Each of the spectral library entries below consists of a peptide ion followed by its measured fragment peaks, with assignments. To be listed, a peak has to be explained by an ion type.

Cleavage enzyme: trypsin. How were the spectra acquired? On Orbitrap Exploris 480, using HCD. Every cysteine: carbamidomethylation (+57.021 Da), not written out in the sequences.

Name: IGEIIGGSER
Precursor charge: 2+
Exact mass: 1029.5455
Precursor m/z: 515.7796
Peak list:
505.234 = 1000 "y5"
618.318 = 980 "y6"
300.154 = 817 "b3"
917.464 = 652 "y9"
171.112 = 644 "b2"
175.118 = 547 "y1"
731.400 = 371 "y7"
143.117 = 273 "a2"
215.138 = 244 "int EI-CO"
284.196 = 206 "int IIG"
860.445 = 164 "y8"
243.131 = 154 "int EI"
385.245 = 152 "a4"
413.238 = 145 "b4"
448.212 = 140 "y4"
272.161 = 134 "a3"
187.070 = 131 "int GE"
//
How sure: secure, 99%

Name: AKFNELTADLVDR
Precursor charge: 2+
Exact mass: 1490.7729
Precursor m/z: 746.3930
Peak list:
1292.639 = 1000 "y11"
175.118 = 818 "y1"
789.405 = 742 "y7"
1145.570 = 738 "y10"
120.080 = 712 "immonium F"
902.487 = 672 "y8"
200.138 = 606 "b2"
1031.526 = 505 "y9"
1085.546 = 321 "b10-H2O"
//
How sure: secure, 99%